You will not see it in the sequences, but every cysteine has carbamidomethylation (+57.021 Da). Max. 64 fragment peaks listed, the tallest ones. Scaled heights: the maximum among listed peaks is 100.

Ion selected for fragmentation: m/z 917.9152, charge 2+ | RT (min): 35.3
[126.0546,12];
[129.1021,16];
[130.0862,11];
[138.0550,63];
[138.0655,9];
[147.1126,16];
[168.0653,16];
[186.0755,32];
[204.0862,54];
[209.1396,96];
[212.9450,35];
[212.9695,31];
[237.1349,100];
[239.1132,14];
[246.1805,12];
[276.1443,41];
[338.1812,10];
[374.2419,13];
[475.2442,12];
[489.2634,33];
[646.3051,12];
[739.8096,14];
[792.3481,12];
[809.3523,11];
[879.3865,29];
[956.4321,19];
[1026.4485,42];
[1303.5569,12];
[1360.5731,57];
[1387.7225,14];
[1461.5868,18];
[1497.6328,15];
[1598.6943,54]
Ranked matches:
- HVTHGNYFSGMDDQVK (confident)
PTMs: none | Monoisotopic mass: 1833.8104 Da | Bond coverage: 12 of 15 | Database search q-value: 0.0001 | Stretches of unproven order: H1-V2, G10-D12
Peak labels: y1-H2O = 129.1021 | y1-NH3 = 130.0862 | y1 = 147.1126 | a2 = 209.1396 | b2 = 237.1349 | internal TH = 239.1132 | y2 = 246.1805 | b3 = 338.1812 | y3 = 374.2419 | b4 = 475.2442 | y4 = 489.2634 | b6 = 646.3051 | y7 = 792.3481 | y8 = 879.3865 | b8 = 956.4321 | y9 = 1026.4485 | y11 = 1303.5569 | y12 = 1360.5731 | b13 = 1461.5868 | y13 = 1497.6328 | y14 = 1598.6943

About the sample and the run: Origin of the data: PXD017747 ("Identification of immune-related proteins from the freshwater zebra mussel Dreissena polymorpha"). In terms of species, the sample is from Dreissena polymorpha. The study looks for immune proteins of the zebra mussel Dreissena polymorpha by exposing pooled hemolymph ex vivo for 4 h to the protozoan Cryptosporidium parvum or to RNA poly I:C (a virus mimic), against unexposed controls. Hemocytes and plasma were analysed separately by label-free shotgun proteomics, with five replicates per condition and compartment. enzyme=trypsin. MS instrument: Q Exactive HF.